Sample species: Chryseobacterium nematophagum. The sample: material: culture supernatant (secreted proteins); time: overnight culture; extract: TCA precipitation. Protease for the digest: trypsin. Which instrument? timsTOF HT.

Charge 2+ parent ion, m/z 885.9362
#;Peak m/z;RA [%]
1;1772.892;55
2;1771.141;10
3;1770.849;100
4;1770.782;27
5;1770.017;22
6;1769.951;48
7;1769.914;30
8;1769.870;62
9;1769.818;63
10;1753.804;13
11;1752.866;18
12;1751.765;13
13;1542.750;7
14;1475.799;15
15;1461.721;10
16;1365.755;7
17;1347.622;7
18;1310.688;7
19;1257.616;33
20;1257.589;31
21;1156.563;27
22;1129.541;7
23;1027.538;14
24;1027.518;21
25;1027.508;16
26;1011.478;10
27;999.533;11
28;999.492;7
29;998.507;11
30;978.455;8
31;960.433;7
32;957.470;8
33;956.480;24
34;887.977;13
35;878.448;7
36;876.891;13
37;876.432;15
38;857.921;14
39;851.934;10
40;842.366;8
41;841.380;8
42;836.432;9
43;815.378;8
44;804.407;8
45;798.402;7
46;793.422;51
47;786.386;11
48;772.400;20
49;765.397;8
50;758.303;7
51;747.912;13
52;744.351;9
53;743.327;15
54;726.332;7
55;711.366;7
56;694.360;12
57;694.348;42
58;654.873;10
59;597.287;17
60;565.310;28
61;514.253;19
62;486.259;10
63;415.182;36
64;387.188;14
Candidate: DLGEVTEAYVEIYNR
Posterior probability: 0.99
PTMs: none
Molecular formula: C78H119N19O28
Precursor mass error: +6.0 ppm
Matched intensity: 39%
Bonds covered: 9 of 14
From protein: Phosphoribosylaminoimidazole-succinocarboxamide synthase (purC, A0A3M7TIC6)
Residues: 218-232
Organism: Chryseobacterium nematophagum
Measured neutral mass: 1769.858 Da
Identified fragments:
- a(4)+, 387.188
- b(4)+, 415.182
- a(5)+, 486.259
- b(5)+, 514.253
- y(4)+, 565.310
- b(6)-H2O+, 597.287
- y(5)+, 694.348
- b(7)-H2O+, 726.332
- b(7)+, 744.351
- y(6)+, 793.422
- b(8)+, 815.378
- y(7)+, 956.480
- b(9)-H2O+, 960.433
- b(9)+, 978.455
- y(8)+, 1027.518
- y(9)+, 1156.563
- y(10)+, 1257.616
- y(13)+, 1542.750
- parent+, 1770.849